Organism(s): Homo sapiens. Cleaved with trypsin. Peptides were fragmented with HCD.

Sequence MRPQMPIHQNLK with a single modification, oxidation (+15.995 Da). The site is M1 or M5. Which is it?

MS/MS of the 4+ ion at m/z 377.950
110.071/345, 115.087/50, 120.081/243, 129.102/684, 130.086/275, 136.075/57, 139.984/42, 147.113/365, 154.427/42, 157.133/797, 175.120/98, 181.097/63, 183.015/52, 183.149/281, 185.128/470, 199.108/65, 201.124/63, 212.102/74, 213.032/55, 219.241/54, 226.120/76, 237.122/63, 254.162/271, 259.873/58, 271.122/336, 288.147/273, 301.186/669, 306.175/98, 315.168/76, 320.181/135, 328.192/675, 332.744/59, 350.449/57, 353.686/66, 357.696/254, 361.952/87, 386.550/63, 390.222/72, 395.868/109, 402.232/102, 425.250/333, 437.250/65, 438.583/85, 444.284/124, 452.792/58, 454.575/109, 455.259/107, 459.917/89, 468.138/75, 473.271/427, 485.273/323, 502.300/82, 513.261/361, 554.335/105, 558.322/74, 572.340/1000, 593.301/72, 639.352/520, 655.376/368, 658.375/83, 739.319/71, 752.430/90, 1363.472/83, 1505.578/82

Placement on M5 fits b2 at 288.147, y11^3 at 459.917 and b4 at 513.261; placement on M1 does not. The modification is placed on M5, which gives MRPQM[Oxidation]PIHQNLK.

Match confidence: 99%
What each peak is: imm(H) at 110.07, y1-H2O at 129.10, y1-NH3 at 130.09, y1 at 147.11, b2-NH3 at 271.12, b2 at 288.15, y5^2 at 320.18, p-CH4SO^4 at 361.95, y7^2 at 425.25, y11^3 at 459.92, y4-NH3 at 485.27, y4 at 502.30, b4 at 513.26, y5 at 639.35, y6 at 752.43